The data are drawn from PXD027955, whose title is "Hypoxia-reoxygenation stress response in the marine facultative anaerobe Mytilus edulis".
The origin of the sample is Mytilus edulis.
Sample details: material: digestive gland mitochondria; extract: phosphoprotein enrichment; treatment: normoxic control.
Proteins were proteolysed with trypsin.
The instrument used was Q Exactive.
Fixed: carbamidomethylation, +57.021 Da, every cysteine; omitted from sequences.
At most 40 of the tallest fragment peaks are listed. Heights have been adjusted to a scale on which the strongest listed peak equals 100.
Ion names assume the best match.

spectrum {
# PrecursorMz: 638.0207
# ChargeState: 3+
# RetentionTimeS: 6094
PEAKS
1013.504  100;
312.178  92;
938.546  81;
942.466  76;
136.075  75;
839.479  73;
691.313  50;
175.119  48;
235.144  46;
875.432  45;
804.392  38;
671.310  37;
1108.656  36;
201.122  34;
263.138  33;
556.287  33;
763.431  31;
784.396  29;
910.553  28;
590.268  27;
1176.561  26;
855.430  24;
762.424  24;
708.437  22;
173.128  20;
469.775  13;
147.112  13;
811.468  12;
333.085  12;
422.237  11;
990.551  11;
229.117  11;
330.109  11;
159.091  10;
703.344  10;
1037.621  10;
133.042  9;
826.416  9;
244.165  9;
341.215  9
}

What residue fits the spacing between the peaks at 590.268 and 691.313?
A difference of 101.045 is observed; it matches threonine (T), residue mass 101.048.

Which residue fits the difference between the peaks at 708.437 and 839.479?
That is a gap of 131.042, so it matches methionine (M) (residue mass 131.040).

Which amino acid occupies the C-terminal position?
Arginine (R).

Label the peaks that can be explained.
Imm-Y = 136.075, y1+ = 175.119, a2+ = 201.122, b2+ = 229.117, y2+ = 312.178, b8++ = 469.775, y4+ = 590.268, y5+ = 691.313, b6+ = 708.437, y6+ = 804.392, b7+ = 839.479, y7+ = 875.432, a8+ = 910.553, b8+ = 938.546, b9+ = 1037.621, b10+ = 1108.656

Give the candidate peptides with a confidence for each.
VEIRPIMVVALTYDHR
Estimated confidence: 99%

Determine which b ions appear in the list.
b2, b6, b7, b8, b9 and b10.

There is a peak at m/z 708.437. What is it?
The identity of the m/z 708.437 peak is b6+: the first 6 residues (VEIRPI), charge 1+.

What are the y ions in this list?
y1, y2, y4, y5, y6 and y7.